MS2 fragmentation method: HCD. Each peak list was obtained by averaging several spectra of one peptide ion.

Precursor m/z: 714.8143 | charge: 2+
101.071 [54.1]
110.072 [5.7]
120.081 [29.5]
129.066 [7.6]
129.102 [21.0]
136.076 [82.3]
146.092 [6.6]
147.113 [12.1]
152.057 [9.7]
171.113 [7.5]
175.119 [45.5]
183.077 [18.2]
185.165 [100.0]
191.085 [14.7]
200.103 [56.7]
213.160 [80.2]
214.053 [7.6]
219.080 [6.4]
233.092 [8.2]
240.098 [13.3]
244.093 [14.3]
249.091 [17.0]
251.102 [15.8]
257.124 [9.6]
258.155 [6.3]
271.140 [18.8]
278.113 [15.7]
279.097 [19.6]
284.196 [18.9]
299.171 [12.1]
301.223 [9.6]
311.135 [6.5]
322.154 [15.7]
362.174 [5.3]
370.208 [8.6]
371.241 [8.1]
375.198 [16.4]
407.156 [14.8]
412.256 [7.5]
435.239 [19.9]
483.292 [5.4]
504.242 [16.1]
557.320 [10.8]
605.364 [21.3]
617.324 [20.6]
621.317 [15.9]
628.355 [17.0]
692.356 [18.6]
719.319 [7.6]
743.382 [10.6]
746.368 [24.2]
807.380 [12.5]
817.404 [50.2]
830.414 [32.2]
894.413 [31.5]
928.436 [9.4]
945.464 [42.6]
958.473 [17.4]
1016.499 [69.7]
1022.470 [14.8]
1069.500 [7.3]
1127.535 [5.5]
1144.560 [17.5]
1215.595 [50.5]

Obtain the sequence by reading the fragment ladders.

The 2+ precursor at m/z 714.8143 corresponds to a neutral mass of 1427.614 Da.

With water plus a proton (19.018) as the starting point, the y ladder from the C-terminus reads:
y1 175.119: +156.101 = R
y2 322.154: +147.035 = M(+15.99)
y3 435.239: +113.085 = L/I
y4 621.317: +186.078 = W
y5 692.356: +71.039 = A
y6 807.380: +115.024 = D
y7 894.413: +87.033 = S
y8 1022.470: +128.057 = Q
Step from the last y ion to MH+: 406.15 = an unread stretch

b series from the N-terminal end, starting value H+ (1.007):
b2 279.097: +278.090 = possibly D + Y, or F + M, or M + M(+15.99) (order not shown)
b3 407.156: +128.059 = Q

Result: <gap 278.090>QQSDAWLM(ox)R, incomplete where a mass is shown. I and L are not distinguished.

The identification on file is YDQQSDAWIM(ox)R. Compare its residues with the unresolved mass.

YD weighs 278.090, for the gap of 278.090.
Whole peptide: calculated 1427.614 Da, measured 1427.614.

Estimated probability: 99%
Peak annotations: 136.076 (Y immonium); 101.071 (Q immonium); 175.119 (y1+); 830.414 (y7-CH4SO+); 894.413 (y7+); 435.239 (y3+); 279.097 (b2+); 692.356 (y5+); 958.473 (y8-CH4SO+); 628.355 (y5-CH4SO+); 621.317 (y4+); 251.102 (a2+); 322.154 (y2+); 1022.470 (y8+); 407.156 (b3+); 807.380 (y6+); 557.320 (y4-CH4SO+); 743.382 (y6-CH4SO+); 371.241 (y3-CH4SO+); 258.155 (y2-CH4SO+)